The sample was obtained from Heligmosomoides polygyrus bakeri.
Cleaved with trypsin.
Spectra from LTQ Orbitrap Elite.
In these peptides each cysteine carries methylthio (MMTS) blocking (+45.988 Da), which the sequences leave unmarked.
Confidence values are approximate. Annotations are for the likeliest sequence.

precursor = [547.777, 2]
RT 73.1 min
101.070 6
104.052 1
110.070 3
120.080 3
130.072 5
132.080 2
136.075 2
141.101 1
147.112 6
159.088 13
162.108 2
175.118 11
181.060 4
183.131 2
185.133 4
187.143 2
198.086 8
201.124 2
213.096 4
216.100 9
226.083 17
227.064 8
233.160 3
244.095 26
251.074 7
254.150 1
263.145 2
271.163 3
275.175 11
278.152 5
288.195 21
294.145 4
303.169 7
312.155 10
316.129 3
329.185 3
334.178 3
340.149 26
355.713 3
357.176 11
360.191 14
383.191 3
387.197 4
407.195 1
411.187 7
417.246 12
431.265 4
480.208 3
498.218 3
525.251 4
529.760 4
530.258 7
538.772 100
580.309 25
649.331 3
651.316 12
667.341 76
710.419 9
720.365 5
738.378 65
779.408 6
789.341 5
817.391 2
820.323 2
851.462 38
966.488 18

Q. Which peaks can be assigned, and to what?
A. y1 +R = 175.118, y3 +EL = 417.246, y4 +Y = 580.309, y5 +S = 667.341, y5(2+) = 334.178, y6 +A = 738.378, y7 +L = 851.462, y8 +D = 966.488, b2 +QD = 244.095, b3 +L = 357.176, y5-H2O = 649.331, y6-H2O = 720.365, b2-H2O = 226.083, b2-NH3 = 227.064, b3-NH3 = 340.149, b4-NH3 = 411.187, b5-NH3 = 498.218, b7-H2O = 789.341, a1 = 101.070, a2 = 216.100, a3 = 329.185, parent-H2O(2+) = 538.772, Y immonium = 136.075

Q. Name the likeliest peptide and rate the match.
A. QDLASYELR (99%)